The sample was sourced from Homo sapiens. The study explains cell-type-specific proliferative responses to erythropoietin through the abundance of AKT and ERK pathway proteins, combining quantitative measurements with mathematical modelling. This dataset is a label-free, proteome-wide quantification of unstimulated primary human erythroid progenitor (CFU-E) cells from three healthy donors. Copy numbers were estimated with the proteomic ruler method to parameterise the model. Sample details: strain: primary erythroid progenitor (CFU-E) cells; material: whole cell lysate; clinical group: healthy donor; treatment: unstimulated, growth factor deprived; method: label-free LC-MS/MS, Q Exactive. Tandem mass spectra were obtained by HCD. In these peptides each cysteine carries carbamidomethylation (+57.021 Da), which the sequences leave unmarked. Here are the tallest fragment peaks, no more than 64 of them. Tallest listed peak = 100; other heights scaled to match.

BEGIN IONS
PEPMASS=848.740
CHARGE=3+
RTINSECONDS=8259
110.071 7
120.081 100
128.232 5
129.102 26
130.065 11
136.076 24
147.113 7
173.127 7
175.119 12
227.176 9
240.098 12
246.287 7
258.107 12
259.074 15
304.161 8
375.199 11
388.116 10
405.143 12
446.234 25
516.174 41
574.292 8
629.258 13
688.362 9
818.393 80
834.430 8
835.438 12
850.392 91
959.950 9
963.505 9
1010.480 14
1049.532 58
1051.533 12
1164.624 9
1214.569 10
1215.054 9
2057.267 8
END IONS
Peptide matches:
  QASTMAFKQMEQ(+0.98)ISQFLQAAER (30%)
  QASTMAFKQ(+0.98)MEQISQFLQAAER (25%)
  QASTMAFKQMEQISQFLQAAER picked at isotope +1 (15%)
  Q(+0.98)ASTMAFKQMEQISQFLQAAER (15%)
Protein match: Transgelin-2 (TAGLN2, P37802)
Location: 81-102
Annotated peaks for the leading candidate:
ion	m/z
y1	175.12
y2	304.16
y3	375.20
y4	446.23
y5	574.29
y9	1049.53
imm(F)	120.08